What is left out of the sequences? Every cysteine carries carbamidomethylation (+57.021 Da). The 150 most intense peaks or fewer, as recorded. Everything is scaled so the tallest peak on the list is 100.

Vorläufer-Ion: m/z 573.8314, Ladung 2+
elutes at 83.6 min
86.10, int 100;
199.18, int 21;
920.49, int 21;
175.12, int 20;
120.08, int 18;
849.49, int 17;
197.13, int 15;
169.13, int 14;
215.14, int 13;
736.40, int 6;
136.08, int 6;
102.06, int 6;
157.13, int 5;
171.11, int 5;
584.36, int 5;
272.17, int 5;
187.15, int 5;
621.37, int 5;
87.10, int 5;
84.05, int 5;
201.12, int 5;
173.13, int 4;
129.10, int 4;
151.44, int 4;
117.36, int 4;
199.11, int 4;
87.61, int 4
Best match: TPVLDVSLFR
Probability: 99%
Lower-ranked matches: none close
Chemical formula: C53H87N13O15 | Theoretical neutral mass: 1145.6445 Da | Matched intensity: 67% | Backbone bonds with an ion: 5 of 9 | Residues the ladder does not order: T1-P2, V6-F9
Fragment annotation:
86.10	imm L/I
175.12	y1
120.08	imm F
849.49	y7
197.13	int(PV)
169.13	int(PV-28)
736.40	y6
171.11	a2
621.37	y5
87.10	imm L/I 13C
201.12	int(SL)
173.13	int(SL-28)
199.11	b2

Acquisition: The sample was sourced from Microbacterium sp. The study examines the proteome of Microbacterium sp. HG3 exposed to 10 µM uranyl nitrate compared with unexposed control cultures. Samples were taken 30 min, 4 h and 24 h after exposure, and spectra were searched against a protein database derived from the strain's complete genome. The sample: strain: HG3. Proteins were subjected to digestion with trypsin. Measurements were performed with Q Exactive HF as the instrument.